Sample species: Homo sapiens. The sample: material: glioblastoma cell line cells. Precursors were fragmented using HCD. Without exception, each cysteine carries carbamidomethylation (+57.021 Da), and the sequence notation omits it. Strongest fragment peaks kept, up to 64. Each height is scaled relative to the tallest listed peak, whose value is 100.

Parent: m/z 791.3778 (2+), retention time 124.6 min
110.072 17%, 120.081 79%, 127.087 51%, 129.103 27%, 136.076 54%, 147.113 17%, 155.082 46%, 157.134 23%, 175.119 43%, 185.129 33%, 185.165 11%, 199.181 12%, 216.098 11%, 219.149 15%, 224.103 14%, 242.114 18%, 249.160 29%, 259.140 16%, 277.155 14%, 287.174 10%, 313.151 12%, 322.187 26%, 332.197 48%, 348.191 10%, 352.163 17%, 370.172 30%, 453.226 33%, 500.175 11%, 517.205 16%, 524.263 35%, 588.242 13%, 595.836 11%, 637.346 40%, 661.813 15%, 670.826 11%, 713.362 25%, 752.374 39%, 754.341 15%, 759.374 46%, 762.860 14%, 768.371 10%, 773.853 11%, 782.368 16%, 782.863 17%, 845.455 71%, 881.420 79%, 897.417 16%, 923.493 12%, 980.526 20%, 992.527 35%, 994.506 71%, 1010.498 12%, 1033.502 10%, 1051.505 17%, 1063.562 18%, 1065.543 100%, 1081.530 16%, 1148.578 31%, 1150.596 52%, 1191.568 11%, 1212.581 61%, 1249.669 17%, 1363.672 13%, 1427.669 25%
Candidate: GPSQM[Oxidation]ALEDLAMFR
Match probability: 99%
Modified residues: oxidation on M5; Molecular formula: C67H108N18O22S2; Theoretical neutral mass: 1580.7327 Da; Mass error: +5.3 ppm; Backbone bonds with an ion: 13 of 13; Taxon: Homo sapiens; Observed mass: 1580.741 Da
Interpreted peaks: 120.081 (imm F), 127.087 (a(2)), 155.082 (b(2)), 157.134 (int(AL-CO)), 175.119 (y(1)), 185.129 (int(AL)), 216.098 (int(SQ)), 224.103 (b(3)-H2O), 242.114 (b(3)), 313.151 (int(PSQ)), 322.187 (y(2)), 352.163 (b(4)-H2O), 370.172 (b(4)), 453.226 (y(3)), 500.175 (b(5)-NH3), 517.205 (b(5)), 524.263 (y(4)), 588.242 (b(6)), 637.346 (y(5)), 661.813 (y(11)-H2O 2+), 670.826 (y(11) 2+), 752.374 (y(6)), 754.341 (y(13)-NH3 2+), 759.374 (parent-CH4SO 2+), 762.860 (y(13) 2+), 782.368 (parent-H2O 2+), 782.863 (parent-NH3 2+), 881.420 (y(7)), 994.506 (y(8)), 1065.543 (y(9)), 1148.578 (y(10)-CH4SO), 1212.581 (y(10)), 1363.672 (y(12)-CH4SO), 1427.669 (y(12))